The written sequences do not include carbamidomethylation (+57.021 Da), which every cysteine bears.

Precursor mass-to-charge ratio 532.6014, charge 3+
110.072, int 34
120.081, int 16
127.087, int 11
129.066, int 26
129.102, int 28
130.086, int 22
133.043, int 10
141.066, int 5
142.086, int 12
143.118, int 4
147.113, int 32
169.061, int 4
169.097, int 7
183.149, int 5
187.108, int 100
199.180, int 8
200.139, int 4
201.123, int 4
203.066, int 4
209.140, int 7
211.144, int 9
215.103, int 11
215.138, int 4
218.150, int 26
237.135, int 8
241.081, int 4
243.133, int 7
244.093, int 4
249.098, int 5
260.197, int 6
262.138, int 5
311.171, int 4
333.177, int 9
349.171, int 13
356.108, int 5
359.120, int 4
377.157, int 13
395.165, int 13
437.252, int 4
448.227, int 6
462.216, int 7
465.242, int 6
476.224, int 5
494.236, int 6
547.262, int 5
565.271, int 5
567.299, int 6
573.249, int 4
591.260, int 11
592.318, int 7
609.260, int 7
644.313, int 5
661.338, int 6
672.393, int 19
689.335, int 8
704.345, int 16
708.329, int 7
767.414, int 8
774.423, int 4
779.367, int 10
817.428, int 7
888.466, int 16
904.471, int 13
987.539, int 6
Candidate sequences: {"DVEQHVAILEEDAK": "99%"}
PTMs: none | Chemical formula: C68H110N18O26 | Theoretical neutral mass: 1594.7839 Da | Mass error: -0.9 ppm | Intensity explained: 60% | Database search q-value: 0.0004 | Neutral mass: 1594.782 Da
Ions assigned: {"y1": 147.11, "y2": 218.15, "y3": 333.18, "y4": 462.22, "y5": 591.26, "y6": 704.35, "y7": 817.43, "y8": 888.47, "y9": 987.54, "b2": 215.10, "b5": 609.26, "b6": 708.33, "b7": 779.37, "y1-H2O": 129.10, "y1-NH3": 130.09, "y2-H2O": 200.14, "y2-NH3": 201.12, "y5-H2O": 573.25, "a2": 187.11, "int HV-CO": 209.14, "int LE-CO": 215.14, "int HV": 237.14, "int LE": 243.13, "int EQH-H2O": 377.16, "int EQH": 395.17, "int VEQH": 494.24, "H immonium": 110.07}

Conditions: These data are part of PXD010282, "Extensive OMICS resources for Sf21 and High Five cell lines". Species in the dataset: Spodoptera frugiperda and Trichoplusia ni. The sample: strain: Sf21; material: cells; extract: tryptic peptides, high pH reversed-phase prefractionated; method: MaxQuant Andromeda peak list, HCD FTMS. The proteins had been digested by trypsin. These are deconvoluted peaks, so an ion of higher charge, the precursor included, can appear at its 1+ m/z.